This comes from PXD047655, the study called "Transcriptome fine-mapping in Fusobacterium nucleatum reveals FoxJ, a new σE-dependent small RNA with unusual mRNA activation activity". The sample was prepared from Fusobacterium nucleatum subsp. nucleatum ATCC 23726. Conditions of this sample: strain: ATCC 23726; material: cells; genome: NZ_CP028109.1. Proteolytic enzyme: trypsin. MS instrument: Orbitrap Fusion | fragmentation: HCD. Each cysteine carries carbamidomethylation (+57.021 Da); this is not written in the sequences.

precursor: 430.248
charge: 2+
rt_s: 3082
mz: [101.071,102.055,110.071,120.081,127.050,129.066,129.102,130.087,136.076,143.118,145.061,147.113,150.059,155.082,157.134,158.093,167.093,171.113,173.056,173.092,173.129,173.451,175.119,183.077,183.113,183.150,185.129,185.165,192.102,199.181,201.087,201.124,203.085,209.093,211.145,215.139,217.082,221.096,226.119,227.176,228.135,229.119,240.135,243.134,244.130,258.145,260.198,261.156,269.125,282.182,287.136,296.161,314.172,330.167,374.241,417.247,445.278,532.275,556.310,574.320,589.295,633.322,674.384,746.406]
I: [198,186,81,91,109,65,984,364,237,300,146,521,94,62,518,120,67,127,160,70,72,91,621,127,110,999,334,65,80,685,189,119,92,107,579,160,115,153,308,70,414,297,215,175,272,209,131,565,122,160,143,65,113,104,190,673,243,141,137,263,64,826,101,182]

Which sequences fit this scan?
1) IITDIER, 95%

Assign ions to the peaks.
{"102.055": "imm(E)", "158.093": "y1-NH3+", "175.119": "y1+", "199.181": "a2+", "227.176": "b2+", "287.136": "y2-NH3+", "330.167": "internal ITD", "417.247": "y3+", "532.275": "y4+", "633.322": "y5+", "746.406": "y6+"}

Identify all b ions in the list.
b2.

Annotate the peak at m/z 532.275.
Ion: y4+. m/z: 532.275. Corresponds to the last 4 residues (DIER), charge 1+.

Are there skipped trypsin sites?
None.